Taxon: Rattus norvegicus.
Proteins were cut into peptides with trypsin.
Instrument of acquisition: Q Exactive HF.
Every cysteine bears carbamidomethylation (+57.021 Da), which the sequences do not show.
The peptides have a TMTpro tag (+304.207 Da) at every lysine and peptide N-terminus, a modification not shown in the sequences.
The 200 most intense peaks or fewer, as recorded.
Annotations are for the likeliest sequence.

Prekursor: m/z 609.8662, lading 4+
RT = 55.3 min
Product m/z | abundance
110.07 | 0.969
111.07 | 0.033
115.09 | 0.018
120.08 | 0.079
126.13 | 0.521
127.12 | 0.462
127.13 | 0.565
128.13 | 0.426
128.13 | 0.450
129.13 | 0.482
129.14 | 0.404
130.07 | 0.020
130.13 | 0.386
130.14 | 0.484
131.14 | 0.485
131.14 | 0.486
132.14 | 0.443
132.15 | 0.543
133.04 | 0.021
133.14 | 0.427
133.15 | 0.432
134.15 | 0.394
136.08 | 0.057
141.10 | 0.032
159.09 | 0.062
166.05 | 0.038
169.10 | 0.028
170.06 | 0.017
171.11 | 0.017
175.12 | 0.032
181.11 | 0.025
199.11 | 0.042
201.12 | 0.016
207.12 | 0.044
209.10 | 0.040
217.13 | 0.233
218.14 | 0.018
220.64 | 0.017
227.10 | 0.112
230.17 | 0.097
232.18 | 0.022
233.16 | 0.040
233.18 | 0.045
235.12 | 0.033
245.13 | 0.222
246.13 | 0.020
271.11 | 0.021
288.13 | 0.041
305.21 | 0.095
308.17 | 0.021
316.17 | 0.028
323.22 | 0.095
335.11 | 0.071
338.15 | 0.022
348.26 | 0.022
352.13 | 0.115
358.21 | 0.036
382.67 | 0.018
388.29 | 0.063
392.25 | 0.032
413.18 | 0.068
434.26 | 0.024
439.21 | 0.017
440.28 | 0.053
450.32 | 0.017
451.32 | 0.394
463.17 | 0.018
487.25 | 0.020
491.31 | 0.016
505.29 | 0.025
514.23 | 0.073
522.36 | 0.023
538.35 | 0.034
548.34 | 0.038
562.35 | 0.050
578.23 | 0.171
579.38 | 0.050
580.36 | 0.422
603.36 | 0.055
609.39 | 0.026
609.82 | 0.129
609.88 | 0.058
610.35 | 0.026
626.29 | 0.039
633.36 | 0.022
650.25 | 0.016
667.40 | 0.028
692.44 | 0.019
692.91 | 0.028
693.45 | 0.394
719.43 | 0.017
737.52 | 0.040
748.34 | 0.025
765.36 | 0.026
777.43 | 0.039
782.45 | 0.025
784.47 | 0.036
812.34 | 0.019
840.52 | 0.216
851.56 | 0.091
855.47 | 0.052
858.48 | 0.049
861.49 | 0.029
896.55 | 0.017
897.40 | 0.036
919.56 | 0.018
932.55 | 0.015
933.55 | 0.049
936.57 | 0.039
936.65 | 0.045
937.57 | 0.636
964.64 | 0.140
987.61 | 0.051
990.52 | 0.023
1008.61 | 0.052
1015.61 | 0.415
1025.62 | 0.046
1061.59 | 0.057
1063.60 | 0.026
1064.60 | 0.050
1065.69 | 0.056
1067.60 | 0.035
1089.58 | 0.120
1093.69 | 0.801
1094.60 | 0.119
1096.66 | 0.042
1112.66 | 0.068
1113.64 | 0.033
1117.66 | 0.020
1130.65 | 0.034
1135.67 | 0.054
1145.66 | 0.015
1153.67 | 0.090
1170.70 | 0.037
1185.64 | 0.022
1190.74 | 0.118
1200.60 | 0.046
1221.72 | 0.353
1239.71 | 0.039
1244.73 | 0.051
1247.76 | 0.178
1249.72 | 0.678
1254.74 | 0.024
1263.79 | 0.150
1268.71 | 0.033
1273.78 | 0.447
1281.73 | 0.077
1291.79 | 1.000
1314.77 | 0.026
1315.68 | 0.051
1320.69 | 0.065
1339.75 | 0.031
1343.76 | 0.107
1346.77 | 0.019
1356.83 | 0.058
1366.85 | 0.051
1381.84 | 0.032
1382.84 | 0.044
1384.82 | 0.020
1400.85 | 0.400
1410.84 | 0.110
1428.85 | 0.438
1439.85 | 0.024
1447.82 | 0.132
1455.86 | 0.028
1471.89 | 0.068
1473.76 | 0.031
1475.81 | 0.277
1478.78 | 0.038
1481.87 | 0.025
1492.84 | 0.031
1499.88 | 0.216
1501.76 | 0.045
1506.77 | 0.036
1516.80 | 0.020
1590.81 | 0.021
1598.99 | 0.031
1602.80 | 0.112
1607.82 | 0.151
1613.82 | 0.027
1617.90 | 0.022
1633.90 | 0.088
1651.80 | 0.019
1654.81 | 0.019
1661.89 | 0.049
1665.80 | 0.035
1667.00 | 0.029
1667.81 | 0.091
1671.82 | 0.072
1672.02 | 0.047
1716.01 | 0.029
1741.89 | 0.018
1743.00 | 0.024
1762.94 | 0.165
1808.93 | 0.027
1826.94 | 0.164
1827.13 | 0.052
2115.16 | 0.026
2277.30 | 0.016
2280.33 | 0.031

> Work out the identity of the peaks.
[(1291.79, "b(6)"), (110.07, "immonium H"), (1093.69, "b(4)"), (937.57, "y(5)"), (127.13, "reporter"), (132.15, "reporter"), (126.13, "reporter"), (131.14, "reporter"), (131.14, "reporter"), (130.14, "reporter"), (129.13, "reporter"), (127.12, "reporter"), (128.13, "reporter"), (1273.78, "b(6)-18"), (132.14, "reporter"), (1428.85, "b(7)"), (133.15, "reporter"), (133.14, "reporter"), (128.13, "reporter"), (580.36, "y(2)"), (129.14, "reporter"), (1400.85, "a(7)"), (451.32, "y(1)"), (693.45, "y(3)"), (134.15, "reporter"), (130.13, "reporter"), (217.13, "PF-28 internal"), (245.13, "PF internal"), (840.52, "y(4)"), (1499.88, "b(8)"), (1263.79, "a(6)"), (964.64, "b(3)"), (1190.74, "b(5)"), (227.10, "EP internal"), (1410.84, "b(7)-18"), (1343.76, "y(9)"), (305.21, "tag ion"), (851.56, "b(2)"), (120.08, "immonium F"), (1471.89, "a(8)"), (1065.69, "a(4)"), (1008.61, "y(6)"), (562.35, "y(2)-18"), (936.65, "a(3)"), (199.11, "PT internal"), (737.52, "b(1)"), (209.10, "HA internal"), (358.21, "PFI internal"), (111.07, "immonium H isotope"), (141.10, "AP-28 internal"), (316.17, "APF internal"), (169.10, "AP internal"), (1481.87, "b(8)-18"), (181.11, "HA-28 internal"), (246.13, "PF internal isotope"), (487.25, "PFIE internal"), (218.14, "PF-28 internal isotope"), (919.56, "y(5)-18"), (171.11, "PT-28 internal"), (1145.66, "y(7)")]

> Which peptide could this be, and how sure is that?
1. KNIEPTHAPFIEK, confident

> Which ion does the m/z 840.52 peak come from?
Ion y(4) is the peak at m/z 840.52: the last 4 residues (FIEK), charge 1+.

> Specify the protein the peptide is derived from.
Microtubule-actin cross-linking factor 1 (Macf1, D3ZHV2), residues 4989 to 5001.

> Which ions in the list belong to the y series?
y1, y2, y3, y4, y5, y6, y7 and y9.

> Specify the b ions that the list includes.
b1, b2, b3, b4, b5, b6, b7 and b8.